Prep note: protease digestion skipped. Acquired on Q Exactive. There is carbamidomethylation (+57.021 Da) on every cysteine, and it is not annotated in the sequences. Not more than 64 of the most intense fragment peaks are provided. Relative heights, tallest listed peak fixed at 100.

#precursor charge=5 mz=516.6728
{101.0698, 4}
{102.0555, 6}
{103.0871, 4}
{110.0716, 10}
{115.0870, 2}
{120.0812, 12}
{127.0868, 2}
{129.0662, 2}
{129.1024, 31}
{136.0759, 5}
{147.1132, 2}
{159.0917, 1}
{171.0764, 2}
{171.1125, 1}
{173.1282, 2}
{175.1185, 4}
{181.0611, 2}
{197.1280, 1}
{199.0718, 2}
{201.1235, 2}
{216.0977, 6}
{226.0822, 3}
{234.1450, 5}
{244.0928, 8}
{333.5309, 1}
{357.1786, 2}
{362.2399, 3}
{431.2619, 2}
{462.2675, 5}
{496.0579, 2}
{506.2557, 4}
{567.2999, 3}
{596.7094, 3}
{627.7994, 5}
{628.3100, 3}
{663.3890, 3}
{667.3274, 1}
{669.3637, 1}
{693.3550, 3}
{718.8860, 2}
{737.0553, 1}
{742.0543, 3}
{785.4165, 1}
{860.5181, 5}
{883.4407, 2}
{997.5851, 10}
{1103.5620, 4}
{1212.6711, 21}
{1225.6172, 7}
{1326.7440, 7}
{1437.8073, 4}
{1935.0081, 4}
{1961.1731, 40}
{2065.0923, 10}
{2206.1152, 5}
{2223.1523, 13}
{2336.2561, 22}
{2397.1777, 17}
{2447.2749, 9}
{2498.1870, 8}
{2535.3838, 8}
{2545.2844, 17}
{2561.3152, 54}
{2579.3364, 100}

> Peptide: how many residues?
Peptide length = 22 residues.

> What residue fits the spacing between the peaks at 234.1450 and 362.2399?
Here the gap is 128.0949, a match for lysine (K) with its residue mass of 128.0950.

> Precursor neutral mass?
That works out to 2578.328 Da: (m/z − 1.00728) × 5.

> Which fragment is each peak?
m/z 147.1132: y1
m/z 234.1450: y2
m/z 362.2399: y3
m/z 860.5181: y8
m/z 997.5851: y9
m/z 1212.6711: y11
m/z 663.3890: y12++
m/z 2223.1523: y19
m/z 2336.2561: y20
m/z 244.0928: b2
m/z 357.1786: b3
m/z 883.4407: b7
m/z 506.2557: b8++
m/z 627.7994: b10++
m/z 129.1024: y1-H2O
m/z 2206.1152: y19-NH3
m/z 1103.5620: y19-NH3++
m/z 2447.2749: y21-H2O
m/z 226.0822: b2-H2O
m/z 216.0977: a2
m/z 2579.3364: precursor
m/z 101.0698: Imm-Q
m/z 102.0555: Imm-E
m/z 110.0716: Imm-H
m/z 120.0812: Imm-F

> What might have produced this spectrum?
1. NEIKNHFQDQISQHGKEAIKSK 0.99

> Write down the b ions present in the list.
b2, b3, b7, b8 and b10.

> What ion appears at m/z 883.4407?
For m/z 883.4407, the assignment is b7: the first 7 residues (NEIKNHF), charge 1+.

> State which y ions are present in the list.
y1, y2, y3, y8, y9, y11, y12, y19 and y20.

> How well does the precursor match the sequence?
Theoretical m/z 516.6723; mass error +0.9 ppm.